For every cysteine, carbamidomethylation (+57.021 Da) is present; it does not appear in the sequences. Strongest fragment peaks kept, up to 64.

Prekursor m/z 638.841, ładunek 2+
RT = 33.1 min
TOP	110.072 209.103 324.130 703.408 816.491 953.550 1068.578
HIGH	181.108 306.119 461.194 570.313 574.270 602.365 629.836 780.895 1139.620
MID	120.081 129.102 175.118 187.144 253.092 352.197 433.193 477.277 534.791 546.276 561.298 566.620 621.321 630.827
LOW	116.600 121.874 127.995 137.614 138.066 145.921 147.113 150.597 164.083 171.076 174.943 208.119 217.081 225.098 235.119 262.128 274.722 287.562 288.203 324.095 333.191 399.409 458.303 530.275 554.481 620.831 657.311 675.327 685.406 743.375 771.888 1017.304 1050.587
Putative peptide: HADHITGSGLLR (prob. 0.99)
PTMs: none
Monoisotopic mass: 1275.6684 Da
Explained intensity: 86%
Bonds covered: 9 of 11
Protein: Persulfide dioxygenase ETHE1, mitochondrial (ETHE1, O95571)
Residues: 81-92
Taxon: Homo sapiens
Residues the ladder does not order: G7-S8, G9-L10
Assignments:
110.072  Imm-H
175.118  y1
181.108  a2
209.103  b2
225.098  internal DH-CO
253.092  internal DH
288.203  y2
306.119  b3-H2O
324.130  b3
352.197  internal HIT
433.193  a4
458.303  y4
461.194  b4
477.277  y9(2+)
534.791  y10(2+)
546.276  a5
561.298  y11-H2O(2+)
570.313  y11(2+)
574.270  b5
602.365  y6
629.836  precursor-H2O(2+)
657.311  b6-H2O
675.327  b6
685.406  y7-H2O
703.408  y7
816.491  y8
953.550  y9
1050.587  y10-H2O
1068.578  y10
1139.620  y11

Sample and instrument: The sample was obtained from Homo sapiens. Fragment ions were generated by HCD.